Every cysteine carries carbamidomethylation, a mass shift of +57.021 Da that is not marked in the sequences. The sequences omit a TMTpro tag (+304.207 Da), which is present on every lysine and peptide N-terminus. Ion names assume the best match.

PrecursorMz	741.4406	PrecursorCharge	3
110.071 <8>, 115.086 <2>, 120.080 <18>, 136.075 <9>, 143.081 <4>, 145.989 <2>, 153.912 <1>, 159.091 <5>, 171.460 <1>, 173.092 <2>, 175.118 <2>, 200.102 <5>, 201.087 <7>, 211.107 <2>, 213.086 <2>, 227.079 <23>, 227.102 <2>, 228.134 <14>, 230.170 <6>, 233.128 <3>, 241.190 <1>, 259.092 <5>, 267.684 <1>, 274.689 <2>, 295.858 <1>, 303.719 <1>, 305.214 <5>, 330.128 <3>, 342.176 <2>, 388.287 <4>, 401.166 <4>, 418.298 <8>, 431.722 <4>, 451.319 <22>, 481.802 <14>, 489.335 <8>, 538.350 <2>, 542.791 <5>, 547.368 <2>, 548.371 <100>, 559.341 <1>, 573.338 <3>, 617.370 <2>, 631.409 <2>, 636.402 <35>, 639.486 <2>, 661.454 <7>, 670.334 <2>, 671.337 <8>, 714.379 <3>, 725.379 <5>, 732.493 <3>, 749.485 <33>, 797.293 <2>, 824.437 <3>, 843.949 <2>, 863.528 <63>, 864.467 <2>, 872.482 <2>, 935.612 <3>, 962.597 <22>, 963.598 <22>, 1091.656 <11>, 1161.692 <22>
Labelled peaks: 115.09: internal AA-CO, 120.08: Imm-F, 143.08: internal AA, 173.09: internal AE-CO, 200.10: internal QA, 201.09: internal AE, 228.13: internal LN, 259.09: internal EE, 274.69: y2^2+, 305.21: intact tag, 330.13: internal AEE, 342.18: internal NVQ, 401.17: internal AAEE, 418.30: b1, 451.32: y1, 489.34: b2, 548.37: y2, 636.40: b3, 661.45: y3, 732.49: y4, 749.49: b4, 863.53: b5, 962.60: b6, 963.60: b6 M+1, 1161.69: b8
Rank 1: LAFLNVQAAEEALPK (prob. 99%)
Modifications: only the fixed ones
Elemental formula: C90[13C]14H170N20[15N]4O28
Monoisotopic mass: 2221.2967 Da
Explained intensity: 73%
Bond coverage: 11 of 14
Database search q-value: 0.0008
From protein: Glycerol-3-phosphate dehydrogenase, mitochondrial (Gpd2, P35571)
Organism: Rattus norvegicus
Precursor neutral mass: 2221.300 Da
Order taken from the database: Q7-A8, A9-E11

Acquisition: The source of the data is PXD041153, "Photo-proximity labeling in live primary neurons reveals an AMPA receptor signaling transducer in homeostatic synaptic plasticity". Sample origin: Rattus norvegicus. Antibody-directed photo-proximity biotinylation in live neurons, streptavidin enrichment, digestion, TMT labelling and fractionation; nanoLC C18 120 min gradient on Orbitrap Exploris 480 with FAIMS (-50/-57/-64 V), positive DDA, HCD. Experimental condition: material: primary neurons. Enzyme used for proteolysis: trypsin. MS used: Orbitrap Exploris 480. These are deconvoluted peaks, so an ion of higher charge, the precursor included, can appear at its 1+ m/z.